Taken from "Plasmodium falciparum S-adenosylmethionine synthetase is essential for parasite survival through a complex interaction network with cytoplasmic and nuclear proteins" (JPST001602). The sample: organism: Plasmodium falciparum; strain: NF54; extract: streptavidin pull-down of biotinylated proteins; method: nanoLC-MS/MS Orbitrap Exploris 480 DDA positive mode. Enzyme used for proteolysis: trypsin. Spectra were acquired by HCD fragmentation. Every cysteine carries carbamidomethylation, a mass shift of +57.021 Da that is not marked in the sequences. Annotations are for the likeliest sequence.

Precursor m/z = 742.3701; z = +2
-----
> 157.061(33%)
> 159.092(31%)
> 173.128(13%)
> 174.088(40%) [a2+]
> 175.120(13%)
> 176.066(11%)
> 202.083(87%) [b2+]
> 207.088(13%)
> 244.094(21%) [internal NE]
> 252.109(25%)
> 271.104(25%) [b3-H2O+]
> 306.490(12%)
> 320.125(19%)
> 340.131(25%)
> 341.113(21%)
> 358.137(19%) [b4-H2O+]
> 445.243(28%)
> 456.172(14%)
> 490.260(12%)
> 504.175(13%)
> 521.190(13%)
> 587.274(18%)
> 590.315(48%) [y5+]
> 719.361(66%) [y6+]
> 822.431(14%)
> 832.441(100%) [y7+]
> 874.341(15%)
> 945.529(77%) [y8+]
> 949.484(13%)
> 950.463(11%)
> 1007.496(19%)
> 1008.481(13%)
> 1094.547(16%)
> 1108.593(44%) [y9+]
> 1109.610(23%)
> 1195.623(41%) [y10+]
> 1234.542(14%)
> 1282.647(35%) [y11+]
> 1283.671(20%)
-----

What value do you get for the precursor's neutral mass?
Computed: 1482.726 Da. Method: (m/z − 1.00728) × 2.

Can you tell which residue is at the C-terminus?
K, lysine.

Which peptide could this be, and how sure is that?
  NSSSYLLETNEVK | 99%

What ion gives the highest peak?
The annotation at m/z 832.441 is y7+, which stands for the last 7 residues (LETNEVK), charge 1+.

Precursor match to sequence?
The m/z calculates to 742.3674, so the error is +3.7 ppm.

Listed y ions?
y5, y6, y7, y8, y9, y10 and y11.

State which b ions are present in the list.
b2.